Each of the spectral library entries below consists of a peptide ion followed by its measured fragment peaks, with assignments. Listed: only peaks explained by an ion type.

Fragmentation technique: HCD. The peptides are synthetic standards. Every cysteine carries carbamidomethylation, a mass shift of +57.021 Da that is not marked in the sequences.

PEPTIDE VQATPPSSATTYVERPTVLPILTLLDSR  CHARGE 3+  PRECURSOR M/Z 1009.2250
171.113:28 (int. TP-CO)
173.092:53 (int. AT)
175.119:34 (y1)
199.108:18 (int. TP)
200.104:38 (int. QA)
200.139:29 (a2)
211.108:144 (b2-NH3)
228.134:679 (b2)
262.151:542 (y2)
282.145:45 (b3-NH3)
283.141:61 (int. QAT-H2O)
299.171:345 (b3)
301.149:44 (int. QAT)
369.176:15 (int. PPSS)
372.224:29 (a4)
382.210:86 (b4-H2O)
383.193:37 (b4-NH3)
400.220:153 (b4)
440.214:19 (int. PPSSA)
704.391:19 (y6)
797.488:41 (y14(2+))
817.480:17 (y7)
911.546:22 (y16(2+))
993.080:35 (y17(2+))
1027.615:65 (y9)
1043.601:32 (y18(2+))
1094.128:59 (y19(2+))
1129.652:45 (y20(2+))
1140.699:16 (y10)
1173.164:63 (y21(2+))
1216.679:81 (y22(2+))
1256.205:16 (y23-H2O(2+))
1256.690:15 (y23-NH3(2+))
1265.202:303 (y23(2+))
1304.724:50 (y24-H2O(2+))
1305.223:120 (y24-NH3(2+))
1313.731:1000 (y24(2+))
1364.255:111 (y25(2+))
1390.769:30 (y26-H2O(2+))
1399.777:222 (y26(2+))
1437.880:43 (y13)
Match confidence: near certain

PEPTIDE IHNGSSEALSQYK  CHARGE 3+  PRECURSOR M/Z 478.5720
147.113:27 (y1)
157.134:61 (int. AL-CO)
185.129:40 (int. AL)
199.071:56 (int. SE-H2O)
201.087:18 (int. EA)
216.098:29 (int. SQ)
217.082:38 (int. SE)
251.150:63 (b2)
263.137:26 (y4(2+))
288.119:16 (int. SEA)
289.638:46 (b6-H2O(2+))
310.176:108 (y2)
319.679:152 (y5(2+))
346.192:51 (y6-H2O(2+))
354.159:91 (b7-H2O(2+))
355.198:65 (y6(2+))
363.164:138 (b7(2+))
389.677:54 (b8-H2O(2+))
398.683:172 (b8(2+))
420.224:23 (y3-H2O)
421.206:28 (y3-NH3)
422.214:30 (b4)
438.235:64 (y3)
454.229:18 (y8-H2O(2+))
455.225:29 (b9(2+))
472.569:20 (prec-H2O(3+))
491.236:67 (b5-H2O)
498.741:17 (b10(2+))
509.247:116 (b5)
525.267:1000 (y4)
578.268:135 (b6-H2O)
596.279:116 (b6)
620.339:32 (y5-H2O)
638.351:606 (y5)
691.377:21 (y6-H2O)
707.310:88 (b7-H2O)
709.388:478 (y6)
725.321:338 (b7)
768.363:16 (a8)
778.349:41 (b8-H2O)
796.358:421 (b8)
820.420:20 (y7-H2O)
838.431:46 (y7)
909.444:20 (b9)
Match confidence: near certain